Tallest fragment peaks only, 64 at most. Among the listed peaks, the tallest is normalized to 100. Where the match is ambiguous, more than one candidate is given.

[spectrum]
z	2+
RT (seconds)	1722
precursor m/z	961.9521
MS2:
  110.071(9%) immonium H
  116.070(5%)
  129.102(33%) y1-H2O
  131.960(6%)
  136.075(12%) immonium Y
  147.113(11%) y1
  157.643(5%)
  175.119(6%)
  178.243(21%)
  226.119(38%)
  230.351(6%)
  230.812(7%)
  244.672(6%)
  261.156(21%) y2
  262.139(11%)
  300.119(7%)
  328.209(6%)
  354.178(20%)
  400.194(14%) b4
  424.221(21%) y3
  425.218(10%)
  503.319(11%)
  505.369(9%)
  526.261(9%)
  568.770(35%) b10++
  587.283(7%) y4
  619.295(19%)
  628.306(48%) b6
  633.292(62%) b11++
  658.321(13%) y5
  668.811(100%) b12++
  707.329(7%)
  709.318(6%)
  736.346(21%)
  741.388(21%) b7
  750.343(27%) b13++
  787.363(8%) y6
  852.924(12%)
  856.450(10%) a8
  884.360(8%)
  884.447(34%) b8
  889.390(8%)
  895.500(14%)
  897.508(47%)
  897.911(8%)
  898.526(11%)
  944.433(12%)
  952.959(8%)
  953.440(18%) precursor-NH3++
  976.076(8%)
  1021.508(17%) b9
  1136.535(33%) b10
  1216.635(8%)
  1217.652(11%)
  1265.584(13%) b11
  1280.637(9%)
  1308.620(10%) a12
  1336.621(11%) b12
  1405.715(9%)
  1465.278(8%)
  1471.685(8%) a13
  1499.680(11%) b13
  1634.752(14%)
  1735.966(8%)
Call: ARGDIDIE[Methyl]HDEAYYNK
Reliability: probable
Mass error: +4.7 ppm | Bonds covered: 11 of 15 | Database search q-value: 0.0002 | Neutral mass: 1921.890 Da | Residues whose order the peaks leave open: A1-D4, I5-D6

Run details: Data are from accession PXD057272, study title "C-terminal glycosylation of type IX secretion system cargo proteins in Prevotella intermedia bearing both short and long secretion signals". Sampled organism(s): Prevotella intermedia ATCC 25611 = DSM 20706. Recorded for this sample: strain: ATCC 25611; medium: brain-heart infusion and tryptic soy broth with hemin, vitamin K and cysteine; time: 24 h growth. Digestion of the proteins employed trypsin. Tandem mass spectra were obtained on Orbitrap Fusion Lumos.